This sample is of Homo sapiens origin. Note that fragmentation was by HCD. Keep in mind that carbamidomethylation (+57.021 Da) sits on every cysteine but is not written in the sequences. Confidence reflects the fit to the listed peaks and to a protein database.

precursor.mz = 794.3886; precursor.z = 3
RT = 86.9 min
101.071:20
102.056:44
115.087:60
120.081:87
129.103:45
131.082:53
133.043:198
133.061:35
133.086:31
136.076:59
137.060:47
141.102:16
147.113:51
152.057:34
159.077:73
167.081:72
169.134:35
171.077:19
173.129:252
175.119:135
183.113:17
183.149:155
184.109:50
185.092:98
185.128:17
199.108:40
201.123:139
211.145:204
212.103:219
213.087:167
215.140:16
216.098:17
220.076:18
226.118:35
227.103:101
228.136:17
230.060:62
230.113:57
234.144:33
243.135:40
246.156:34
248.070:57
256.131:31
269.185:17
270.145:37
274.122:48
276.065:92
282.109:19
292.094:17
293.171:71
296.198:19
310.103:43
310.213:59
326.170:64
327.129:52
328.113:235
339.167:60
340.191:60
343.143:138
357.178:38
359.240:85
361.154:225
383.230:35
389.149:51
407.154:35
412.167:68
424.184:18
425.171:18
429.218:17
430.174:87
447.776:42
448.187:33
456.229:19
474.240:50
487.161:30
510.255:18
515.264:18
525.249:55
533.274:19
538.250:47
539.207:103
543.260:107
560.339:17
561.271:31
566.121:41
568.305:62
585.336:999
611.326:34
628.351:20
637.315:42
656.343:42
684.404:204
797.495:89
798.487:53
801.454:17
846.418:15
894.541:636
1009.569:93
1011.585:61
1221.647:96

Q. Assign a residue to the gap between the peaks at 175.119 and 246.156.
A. Peak-to-peak difference 71.037; matches alanine (A), residue mass 71.037.

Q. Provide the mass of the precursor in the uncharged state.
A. The m/z less the proton mass (1.00728), all multiplied by 3, is 2380.144 Da.

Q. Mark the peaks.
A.
- y1 +R, 175.119
- y2 +A, 246.156
- y3 +I, 359.240
- y5 +PE, 585.336
- y5^2, 293.171
- y6 +V, 684.404
- y7 +L, 797.495
- y8 +P, 894.541
- y8^2, 447.776
- y9 +D, 1009.569
- y11 +PD, 1221.647
- y11^2, 611.326
- b2 +SI, 201.123
- b3 +C, 361.154
- b4 +S, 448.187
- b5 +L, 561.271
- y5-17, 568.305
- b2-18, 183.113
- b3-18, 343.143
- b4-18, 430.174
- b5-18, 543.260
- b6-18, 656.343
- a2, 173.129
- a5, 533.274
- PL-28 internal, 183.149
- PN-28 internal, 184.109
- DP-28 internal, 185.092
- IA internal, 185.128
- PE-28 internal, 199.108
- PL internal, 211.145
- PN internal, 212.103
- DP internal, 213.087
- EI-28 internal, 215.140
- CS-28 internal, 220.076
- PE internal, 227.103
- CS-18 internal, 230.060
- EI internal, 243.135
- CS internal, 248.070
- IC internal, 274.122
- CD internal, 276.065
- PLV internal, 310.213
- DPL internal, 326.170
- DPN internal, 327.129
- PDD internal, 328.113
- LCD internal, 389.149
- DPNP internal, 424.184
- ICSL internal, 474.240
- CDPN internal, 487.161
- PDDPL internal, 538.250
- PNPDD internal, 539.207
- PDDPLV internal, 637.315
- immonium E, 102.056
- immonium C(cam), 133.043

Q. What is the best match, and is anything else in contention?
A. SICSLLCDPNPDDPLVPEIAR (confidence 99%)

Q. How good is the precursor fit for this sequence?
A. Calculated m/z 794.3874 implies an error of +1.5 ppm.

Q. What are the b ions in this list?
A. b2, b3, b4 and b5.